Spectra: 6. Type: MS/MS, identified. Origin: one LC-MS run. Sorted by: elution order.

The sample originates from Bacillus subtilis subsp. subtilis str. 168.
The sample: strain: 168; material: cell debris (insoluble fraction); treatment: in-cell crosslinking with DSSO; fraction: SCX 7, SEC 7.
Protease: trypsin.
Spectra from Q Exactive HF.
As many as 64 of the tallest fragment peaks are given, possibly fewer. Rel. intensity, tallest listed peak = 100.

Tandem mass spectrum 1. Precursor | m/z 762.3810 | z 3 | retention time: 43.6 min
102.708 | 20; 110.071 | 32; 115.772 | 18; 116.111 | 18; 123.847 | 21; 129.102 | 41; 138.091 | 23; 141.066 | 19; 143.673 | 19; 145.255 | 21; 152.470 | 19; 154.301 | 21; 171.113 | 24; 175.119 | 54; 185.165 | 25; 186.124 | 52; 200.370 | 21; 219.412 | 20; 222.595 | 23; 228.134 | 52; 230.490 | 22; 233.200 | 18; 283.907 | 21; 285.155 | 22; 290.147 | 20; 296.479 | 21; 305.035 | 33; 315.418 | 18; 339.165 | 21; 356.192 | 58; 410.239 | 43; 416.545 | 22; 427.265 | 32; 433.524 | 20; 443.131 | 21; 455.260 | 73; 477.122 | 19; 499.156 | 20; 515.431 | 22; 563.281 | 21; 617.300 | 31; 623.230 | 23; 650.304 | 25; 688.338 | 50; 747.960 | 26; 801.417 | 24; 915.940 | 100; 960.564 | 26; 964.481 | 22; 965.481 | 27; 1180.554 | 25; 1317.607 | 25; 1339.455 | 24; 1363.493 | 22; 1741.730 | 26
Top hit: AGLNVGTNQLESHYLAGGNVDR
Probability: 90%
Precursor neutral mass: 2284.121 Da
Annotation:
110.071  imm. H
175.119  y1
285.155  internal GLN
290.147  y2
339.165  b4-NH3
356.192  b4
427.265  a5
455.260  b5
617.300  y6
650.304  y12-H2O²⁺
688.338  y7
801.417  y8
915.940  y17²⁺
964.481  y9
965.481  y18²⁺
1317.607  y12

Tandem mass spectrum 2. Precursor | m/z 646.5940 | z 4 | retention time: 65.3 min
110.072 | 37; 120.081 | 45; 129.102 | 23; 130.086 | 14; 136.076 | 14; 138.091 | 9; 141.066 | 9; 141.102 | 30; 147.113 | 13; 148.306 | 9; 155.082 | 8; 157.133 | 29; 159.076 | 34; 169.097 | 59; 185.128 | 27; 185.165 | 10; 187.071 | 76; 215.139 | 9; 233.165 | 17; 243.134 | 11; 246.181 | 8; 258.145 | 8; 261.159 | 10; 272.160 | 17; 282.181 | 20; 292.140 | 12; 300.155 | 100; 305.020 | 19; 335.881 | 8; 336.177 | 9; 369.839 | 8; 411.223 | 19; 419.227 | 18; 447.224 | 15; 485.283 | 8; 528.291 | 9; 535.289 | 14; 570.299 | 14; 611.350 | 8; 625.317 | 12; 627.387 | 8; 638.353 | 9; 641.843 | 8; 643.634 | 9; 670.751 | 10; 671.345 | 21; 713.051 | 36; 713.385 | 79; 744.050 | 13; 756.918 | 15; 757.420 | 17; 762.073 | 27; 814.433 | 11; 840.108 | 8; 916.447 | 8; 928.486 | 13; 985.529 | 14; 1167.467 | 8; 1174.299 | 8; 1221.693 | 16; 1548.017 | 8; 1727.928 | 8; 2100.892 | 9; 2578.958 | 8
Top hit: GEIFPALEVDPGHPGVLALTASHQK
Probability: 90%
Precursor neutral mass: 2582.347 Da
Annotation:
110.072  imm. H
120.081  imm. F
129.102  y1-H2O
130.086  y1-NH3
138.091  y2²⁺
141.102  internal PA-CO
147.113  y1
155.082  internal PG
157.133  internal AL-CO
159.076  a2
169.097  internal PA
185.128  internal AL
187.071  b2
215.139  internal LT
233.165  internal IF-CO
243.134  internal EI
258.145  y2-NH3
261.159  internal IF
272.160  a3
282.181  internal PAL
292.140  internal PGH
300.155  b3
336.177  y6²⁺
411.223  internal PALE
419.227  a4
447.224  b4
570.299  y5
611.350  y12²⁺
625.317  internal PALEVD
671.345  y6
713.051  y21³⁺
713.385  y21³⁺ 13C
756.918  y15²⁺
757.420  y15²⁺ 13C
762.073  y22³⁺
814.433  y16²⁺
928.486  y18²⁺
1221.693  y12

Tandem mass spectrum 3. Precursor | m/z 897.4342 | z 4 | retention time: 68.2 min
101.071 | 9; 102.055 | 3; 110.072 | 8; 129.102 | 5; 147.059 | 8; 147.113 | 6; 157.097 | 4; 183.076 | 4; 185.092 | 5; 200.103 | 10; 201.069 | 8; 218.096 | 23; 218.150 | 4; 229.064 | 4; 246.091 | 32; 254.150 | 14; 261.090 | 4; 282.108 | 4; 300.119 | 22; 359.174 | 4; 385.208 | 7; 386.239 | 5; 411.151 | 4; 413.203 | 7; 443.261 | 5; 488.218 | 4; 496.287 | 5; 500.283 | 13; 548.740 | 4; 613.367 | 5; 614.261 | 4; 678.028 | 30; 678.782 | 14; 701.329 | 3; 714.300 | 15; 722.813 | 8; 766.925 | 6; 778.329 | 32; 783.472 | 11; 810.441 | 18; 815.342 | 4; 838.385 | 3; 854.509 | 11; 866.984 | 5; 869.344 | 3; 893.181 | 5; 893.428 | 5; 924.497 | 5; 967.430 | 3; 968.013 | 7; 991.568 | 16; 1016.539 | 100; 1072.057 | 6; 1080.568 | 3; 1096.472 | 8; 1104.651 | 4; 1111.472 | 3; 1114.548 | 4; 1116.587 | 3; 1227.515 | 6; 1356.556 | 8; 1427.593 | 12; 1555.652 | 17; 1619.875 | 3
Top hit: AC[+71.0371]LENVHEEMEAQPSDISAEDLIHAGLIGGPAAK
Probability: 90%
Precursor neutral mass: 3585.708 Da
Annotation:
101.071  imm. Q
102.055  imm. E
110.072  imm. H
129.102  y1-H2O
147.113  y1
157.097  internal PS-CO
185.092  internal PS
200.103  internal AQ
218.096  a2
218.150  y2
246.091  b2
261.090  internal EM
282.108  internal PSD-H2O
300.119  internal PSD
359.174  b3
386.239  y4
413.203  internal PSDI
443.261  y5
488.218  b4
496.287  y11²⁺
500.283  y6
548.740  b9²⁺
613.367  y7
614.261  b10²⁺
678.028  y21³⁺
678.782  b11²⁺
701.329  b6
714.300  b12²⁺
766.925  y16²⁺
778.329  b13²⁺
783.472  y9
810.441  y17²⁺
838.385  b7
854.509  y10
866.984  y18²⁺
893.181  parent-NH3⁴⁺
893.428  parent-NH3⁴⁺ 13C
924.497  y19²⁺
967.430  b8
968.013  y20²⁺
991.568  y11
1016.539  y21²⁺
1072.057  y22-NH3²⁺
1080.568  y22²⁺
1096.472  b9
1104.651  y12
1114.548  y32³⁺
1227.515  b10
1356.556  b11
1427.593  b12
1555.652  b13
1619.875  y17

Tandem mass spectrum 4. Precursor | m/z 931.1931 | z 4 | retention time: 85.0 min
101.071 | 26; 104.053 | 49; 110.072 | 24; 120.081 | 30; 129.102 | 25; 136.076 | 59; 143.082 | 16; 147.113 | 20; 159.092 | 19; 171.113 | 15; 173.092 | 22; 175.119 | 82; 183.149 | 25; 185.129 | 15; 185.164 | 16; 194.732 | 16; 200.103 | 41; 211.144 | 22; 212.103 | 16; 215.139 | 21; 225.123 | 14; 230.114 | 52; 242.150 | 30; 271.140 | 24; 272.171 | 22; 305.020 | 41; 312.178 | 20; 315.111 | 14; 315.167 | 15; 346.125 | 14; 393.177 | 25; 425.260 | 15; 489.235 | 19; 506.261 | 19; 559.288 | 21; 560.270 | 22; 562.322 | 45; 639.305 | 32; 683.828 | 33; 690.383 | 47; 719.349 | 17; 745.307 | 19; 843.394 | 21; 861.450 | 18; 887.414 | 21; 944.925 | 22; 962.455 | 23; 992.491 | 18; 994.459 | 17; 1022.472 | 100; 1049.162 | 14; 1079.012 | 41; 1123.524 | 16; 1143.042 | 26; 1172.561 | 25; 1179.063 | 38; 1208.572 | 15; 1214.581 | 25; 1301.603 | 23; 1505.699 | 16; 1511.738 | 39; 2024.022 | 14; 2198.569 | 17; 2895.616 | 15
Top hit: QTYIALGNMMTAAAQIGVDSC[+71.0371]PIEGFQYDHIHR
Probability: 90%
Precursor neutral mass: 3720.743 Da
Annotation:
101.071  a1
104.053  imm. M
110.072  imm. H
120.081  imm. F
136.076  imm. Y
143.082  internal AA
171.113  internal LG
173.092  internal TA
175.119  y1
183.149  internal PI-CO
185.129  internal IA
200.103  internal AQ
211.144  internal PI
212.103  b2-H2O
230.114  b2
242.150  internal QI
271.140  internal AAQ
312.178  y2
315.167  internal TAAA
393.177  b3
425.260  y3
489.235  b4-NH3
506.261  b4
559.288  b5-H2O
560.270  b5-NH3
562.322  y4
690.383  b6
843.394  y13²⁺
861.450  b8
992.491  b9
1022.472  y17²⁺
1049.162  y28³⁺
1079.012  y18²⁺
1123.524  b10
1143.042  y19²⁺
1172.561  y9
1301.603  y10
1511.738  y12

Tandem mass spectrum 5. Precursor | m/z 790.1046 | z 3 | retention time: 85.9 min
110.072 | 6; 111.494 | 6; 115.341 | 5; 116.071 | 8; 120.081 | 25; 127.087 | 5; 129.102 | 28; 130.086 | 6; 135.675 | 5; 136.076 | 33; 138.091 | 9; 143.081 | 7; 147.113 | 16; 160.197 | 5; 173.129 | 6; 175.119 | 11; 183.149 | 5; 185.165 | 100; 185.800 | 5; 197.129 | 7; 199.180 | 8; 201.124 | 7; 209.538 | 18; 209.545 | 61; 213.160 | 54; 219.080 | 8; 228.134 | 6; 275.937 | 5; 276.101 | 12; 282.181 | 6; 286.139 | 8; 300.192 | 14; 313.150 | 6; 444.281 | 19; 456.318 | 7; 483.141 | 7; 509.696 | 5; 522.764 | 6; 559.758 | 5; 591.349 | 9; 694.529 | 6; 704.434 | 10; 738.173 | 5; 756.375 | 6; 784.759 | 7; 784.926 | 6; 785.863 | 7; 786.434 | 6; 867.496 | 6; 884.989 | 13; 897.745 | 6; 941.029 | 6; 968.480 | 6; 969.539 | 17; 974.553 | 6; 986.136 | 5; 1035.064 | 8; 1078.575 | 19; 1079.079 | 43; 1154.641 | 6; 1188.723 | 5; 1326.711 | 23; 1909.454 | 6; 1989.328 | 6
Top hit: LVSMGLDVVKPSGAFYIFPSIK
Probability: 90%
Precursor neutral mass: 2367.292 Da
Annotation:
120.081  imm. F
129.102  y1-H2O
130.086  y1-NH3
136.076  imm. Y
147.113  y1
173.129  internal SI-CO
185.165  a2
201.124  internal SI
213.160  b2
219.080  internal SM
276.101  internal SMG
282.181  b3-H2O
286.139  internal GLD
300.192  b3
313.150  internal PSGA
444.281  y4
591.349  y5
704.434  y6
867.496  y7
941.029  y17²⁺
969.539  y18²⁺
1035.064  y19²⁺
1078.575  y20²⁺
1079.079  y20²⁺ 13C
1326.711  y12

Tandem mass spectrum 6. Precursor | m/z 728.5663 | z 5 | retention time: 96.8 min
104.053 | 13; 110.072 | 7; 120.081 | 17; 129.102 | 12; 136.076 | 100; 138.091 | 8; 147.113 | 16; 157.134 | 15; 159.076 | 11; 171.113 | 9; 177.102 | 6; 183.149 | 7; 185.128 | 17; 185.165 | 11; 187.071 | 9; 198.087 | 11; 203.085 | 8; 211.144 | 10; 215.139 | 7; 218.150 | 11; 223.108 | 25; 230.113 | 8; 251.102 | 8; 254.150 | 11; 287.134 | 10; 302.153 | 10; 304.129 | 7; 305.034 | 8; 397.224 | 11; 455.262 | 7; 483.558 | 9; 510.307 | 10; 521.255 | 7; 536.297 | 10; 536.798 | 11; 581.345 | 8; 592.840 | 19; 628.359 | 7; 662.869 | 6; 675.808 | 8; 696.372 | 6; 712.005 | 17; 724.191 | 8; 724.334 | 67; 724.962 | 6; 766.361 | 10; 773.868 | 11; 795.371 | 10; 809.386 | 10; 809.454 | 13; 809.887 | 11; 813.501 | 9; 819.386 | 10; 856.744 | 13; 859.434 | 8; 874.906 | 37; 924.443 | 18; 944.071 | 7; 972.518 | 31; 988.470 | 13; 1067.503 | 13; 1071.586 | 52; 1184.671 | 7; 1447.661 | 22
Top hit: LPIWIADYVLASYGTGAVMAVPGHDERDFEFAK
Probability: 98%
Precursor neutral mass: 3637.795 Da
Annotation:
104.053  imm. M
110.072  imm. H
120.081  imm. F
129.102  y1-H2O
136.076  imm. Y
147.113  y1
157.134  internal IA-CO
159.076  internal AS
171.113  internal AV
183.149  a2
185.128  internal IA
187.071  internal AD
203.085  internal MA
211.144  b2
218.150  y2
223.108  internal SY-CO
230.113  internal TGA
251.102  internal SY
254.150  internal VPG
287.134  internal GTGA
302.153  internal AVM
397.224  internal PIW
510.307  b4
521.255  y8²⁺
581.345  internal PIWIA
675.808  y11²⁺
696.372  internal PIWIAD
712.005  y20³⁺
724.334  y12²⁺
724.962  parent-H2O⁵⁺
766.361  y21³⁺
773.868  y13²⁺
795.371  y22³⁺
809.386  y14²⁺
809.454  b7
809.887  y14²⁺ 13C
856.744  y24³⁺
874.906  y15²⁺
924.443  y16²⁺
972.518  b8
988.470  y18²⁺
1067.503  y20²⁺
1071.586  b9
1184.671  b10
1447.661  y12